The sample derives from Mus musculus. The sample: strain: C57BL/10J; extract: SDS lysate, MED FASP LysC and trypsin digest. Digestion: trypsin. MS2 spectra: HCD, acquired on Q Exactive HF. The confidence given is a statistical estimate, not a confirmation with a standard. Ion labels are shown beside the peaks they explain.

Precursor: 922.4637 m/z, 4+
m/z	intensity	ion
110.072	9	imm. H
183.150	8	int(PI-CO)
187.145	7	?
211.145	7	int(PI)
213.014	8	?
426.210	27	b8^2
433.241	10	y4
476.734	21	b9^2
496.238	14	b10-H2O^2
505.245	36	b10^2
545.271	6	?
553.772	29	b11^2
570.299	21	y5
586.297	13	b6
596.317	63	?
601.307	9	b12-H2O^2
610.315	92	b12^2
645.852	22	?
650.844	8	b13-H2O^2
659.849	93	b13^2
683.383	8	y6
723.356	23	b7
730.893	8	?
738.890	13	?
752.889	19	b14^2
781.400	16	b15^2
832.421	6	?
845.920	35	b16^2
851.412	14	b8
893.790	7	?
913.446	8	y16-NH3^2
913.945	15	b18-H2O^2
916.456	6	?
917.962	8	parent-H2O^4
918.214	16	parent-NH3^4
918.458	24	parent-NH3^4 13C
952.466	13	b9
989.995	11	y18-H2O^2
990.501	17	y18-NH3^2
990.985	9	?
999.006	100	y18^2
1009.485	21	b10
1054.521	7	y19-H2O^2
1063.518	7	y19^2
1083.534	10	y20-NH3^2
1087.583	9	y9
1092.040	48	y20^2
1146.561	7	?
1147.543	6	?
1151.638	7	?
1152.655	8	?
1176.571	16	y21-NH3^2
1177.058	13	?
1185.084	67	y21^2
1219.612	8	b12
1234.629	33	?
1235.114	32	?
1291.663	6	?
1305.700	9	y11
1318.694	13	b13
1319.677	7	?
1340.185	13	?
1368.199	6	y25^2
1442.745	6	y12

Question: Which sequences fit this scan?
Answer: SGARVDHQTGPIVWGEPGTNGQHAFYQLIHQGTK (99%)